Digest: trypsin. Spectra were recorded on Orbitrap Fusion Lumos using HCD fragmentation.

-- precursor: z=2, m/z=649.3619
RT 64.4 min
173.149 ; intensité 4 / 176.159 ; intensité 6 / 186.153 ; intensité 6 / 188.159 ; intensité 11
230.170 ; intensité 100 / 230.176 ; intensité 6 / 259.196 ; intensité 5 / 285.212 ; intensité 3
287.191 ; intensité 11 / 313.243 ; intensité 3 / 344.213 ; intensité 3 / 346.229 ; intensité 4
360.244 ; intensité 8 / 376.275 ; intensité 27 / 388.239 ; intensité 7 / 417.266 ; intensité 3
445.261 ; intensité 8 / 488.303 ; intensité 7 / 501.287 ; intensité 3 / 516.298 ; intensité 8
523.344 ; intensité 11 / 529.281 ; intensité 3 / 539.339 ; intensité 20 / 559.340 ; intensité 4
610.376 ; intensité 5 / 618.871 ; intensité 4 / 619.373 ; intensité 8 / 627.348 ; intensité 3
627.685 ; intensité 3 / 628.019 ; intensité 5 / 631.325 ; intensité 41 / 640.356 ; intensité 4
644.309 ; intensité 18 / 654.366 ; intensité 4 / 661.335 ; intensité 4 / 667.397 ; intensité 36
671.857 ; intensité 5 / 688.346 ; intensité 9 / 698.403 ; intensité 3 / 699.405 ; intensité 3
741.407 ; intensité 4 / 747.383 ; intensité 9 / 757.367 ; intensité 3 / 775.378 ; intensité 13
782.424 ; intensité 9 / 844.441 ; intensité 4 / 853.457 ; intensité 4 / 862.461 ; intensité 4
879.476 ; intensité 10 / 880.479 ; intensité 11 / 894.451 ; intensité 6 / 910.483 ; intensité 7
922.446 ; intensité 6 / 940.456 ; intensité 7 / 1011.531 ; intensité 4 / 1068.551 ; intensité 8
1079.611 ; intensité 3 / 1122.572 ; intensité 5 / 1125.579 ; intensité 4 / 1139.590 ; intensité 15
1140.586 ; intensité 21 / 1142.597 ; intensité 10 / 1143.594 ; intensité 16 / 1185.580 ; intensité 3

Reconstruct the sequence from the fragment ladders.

With a charge of 2+, the precursor at m/z 649.3619 amounts to 1296.709 Da as a neutral molecule.

y series from the C-terminal end, starting value H2O + H+ (19.018):
y1 376.275: +357.257 = K(+229.16)
y2 523.344: +147.069 = F
y3 610.376: +87.032 = S
y4 667.397: +57.021 = G
y5 782.424: +115.027 = perhaps D
y6 853.457: +71.033 = A
y7 910.483: +57.026 = G
y8 1011.531: +101.048 = T
MH+ - last y ion: 286.19 = G with the terminal +229.16

b series | from N-terminus | start H+ (1.007):
b1 287.191: +286.184 = G with the terminal +229.16
b2 388.239: +101.048 = T
b3 445.261: +57.022 = G
b4 516.298: +71.037 = A
b5 631.325: +115.027 = perhaps D
b6 688.346: +57.021 = G
b7 775.378: +87.032 = S
b8 922.446: +147.068 = F
Last b -> MH+ - H2O (whole peptide): 357.26 = K(+229.16)

Reading, N- to C-terminus: [TMT6plex]-GTGA[115.027 Da]GSFK[TMT6plex] (unresolved stretches are given as masses).

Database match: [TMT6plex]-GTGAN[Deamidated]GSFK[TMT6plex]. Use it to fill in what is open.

N[Deamidated] accounts for the 115.027 gap (calc. 115.027).
Calculated mass 1296.708 Da; observed 1296.709 Da.

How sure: secure, 99%
Annotation: 230.170 [cleaved tag]; 631.325 [b5]; 667.397 [y4]; 376.275 [y1]; 775.378 [b7]; 523.344 [y2]; 287.191 [b1]; 747.383 [a7]; 782.424 [y5]; 688.346 [b6]; 516.298 [b4]; 445.261 [b3]; 360.244 [a2]; 488.303 [a4]; 388.239 [b2]; 910.483 [y7]; 922.446 [b8]; 894.451 [a8]; 610.376 [y3]; 259.196 [a1]; 1011.531 [y8]; 853.457 [y6]; 640.356 [p-H2O 2+]; 757.367 [b7-H2O]; 417.266 [a3]